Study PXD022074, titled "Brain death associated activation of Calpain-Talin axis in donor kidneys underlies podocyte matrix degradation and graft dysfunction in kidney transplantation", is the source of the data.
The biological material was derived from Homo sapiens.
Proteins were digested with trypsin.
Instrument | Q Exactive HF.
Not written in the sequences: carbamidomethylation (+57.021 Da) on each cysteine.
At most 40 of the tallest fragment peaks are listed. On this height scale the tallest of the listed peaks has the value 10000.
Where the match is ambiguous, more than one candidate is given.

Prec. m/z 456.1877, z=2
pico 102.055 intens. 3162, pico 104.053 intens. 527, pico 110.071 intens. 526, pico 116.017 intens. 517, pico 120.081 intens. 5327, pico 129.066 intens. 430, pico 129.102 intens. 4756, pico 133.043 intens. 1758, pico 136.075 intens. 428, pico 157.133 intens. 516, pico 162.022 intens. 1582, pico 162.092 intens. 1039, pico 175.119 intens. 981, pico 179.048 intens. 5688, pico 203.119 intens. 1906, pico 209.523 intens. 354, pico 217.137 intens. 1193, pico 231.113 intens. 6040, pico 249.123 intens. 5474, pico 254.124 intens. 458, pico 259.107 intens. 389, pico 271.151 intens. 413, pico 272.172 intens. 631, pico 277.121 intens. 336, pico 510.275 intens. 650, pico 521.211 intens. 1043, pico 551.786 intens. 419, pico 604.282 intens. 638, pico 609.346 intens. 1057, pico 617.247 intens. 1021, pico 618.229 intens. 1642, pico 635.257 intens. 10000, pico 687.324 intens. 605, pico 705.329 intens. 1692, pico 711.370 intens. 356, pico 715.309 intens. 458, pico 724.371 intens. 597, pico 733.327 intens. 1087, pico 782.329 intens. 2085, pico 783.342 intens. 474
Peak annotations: y1+ +C = 179.048 | y4+ +RGE = 521.211 | y5+ +N = 635.257 | y6+ +F = 782.329 | b2+ +[+42.0106]-SF = 277.121 | b5+ +NRG = 604.282 | b6+ +E = 733.327 | y5-H2O+ = 617.247 | y5-NH3+ = 618.229 | b2-H2O+ = 259.107 | b6-H2O+ = 715.309 | a1+ = 102.055 | a2+ = 249.123 | a6+ = 705.329 | int NR = 271.151 | imm F = 120.081 | imm C(cam) = 133.043
ID: [+42.0106]-SFNRGEC, probable, 85%
Elemental formula: C36H54N12O14S; Theoretical neutral mass: 910.3603 Da; Explained intensity: 62%; Bond coverage: 5 of 6; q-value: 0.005; Order taken from the database: R4-G5